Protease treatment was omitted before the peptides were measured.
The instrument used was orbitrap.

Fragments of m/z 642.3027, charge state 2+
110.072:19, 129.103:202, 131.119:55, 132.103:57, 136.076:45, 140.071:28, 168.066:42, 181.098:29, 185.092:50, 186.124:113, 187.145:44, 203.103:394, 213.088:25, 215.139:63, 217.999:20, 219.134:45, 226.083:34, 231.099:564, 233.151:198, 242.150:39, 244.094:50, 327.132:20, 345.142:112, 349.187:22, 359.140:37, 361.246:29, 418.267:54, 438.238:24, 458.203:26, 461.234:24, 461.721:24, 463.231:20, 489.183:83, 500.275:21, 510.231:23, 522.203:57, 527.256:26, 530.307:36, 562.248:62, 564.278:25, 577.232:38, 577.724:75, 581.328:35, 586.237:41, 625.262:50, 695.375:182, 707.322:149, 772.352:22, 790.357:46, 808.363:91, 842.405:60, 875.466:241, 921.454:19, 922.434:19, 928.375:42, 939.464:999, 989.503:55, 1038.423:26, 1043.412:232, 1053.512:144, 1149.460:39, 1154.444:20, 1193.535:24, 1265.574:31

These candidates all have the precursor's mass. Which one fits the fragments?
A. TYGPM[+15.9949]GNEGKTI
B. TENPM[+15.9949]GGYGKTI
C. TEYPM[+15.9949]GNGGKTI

The peptide is TENPM[+15.9949]GGYGKTI (B). Ion matches (b and y): 4 for A, 12 for B and 7 for C.

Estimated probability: 0.99
Interpreted peaks:
y1: 132.103
imm Y: 136.076
internal-GK: 186.124
a2: 203.103
b2-18: 213.088
y2-18: 215.139
internal-EN-18: 226.083
b2: 231.099
y2: 233.151
internal-EN: 244.094
b3-18: 327.132
b3: 345.142
internal-YGK: 349.187
internal-NPM[+15.9949]: 359.140
y3: 361.246
y4: 418.267
y9-18(2+): 461.234
y9-17(2+): 461.721
internal-PM[+15.9949]GGY: 522.203
y10(2+): 527.256
y5: 581.328
y7: 695.375
y8: 842.405
y9-64: 875.466
y9-18: 921.454
y9-17: 922.434
y9: 939.464
y10-64: 989.503
y10: 1053.512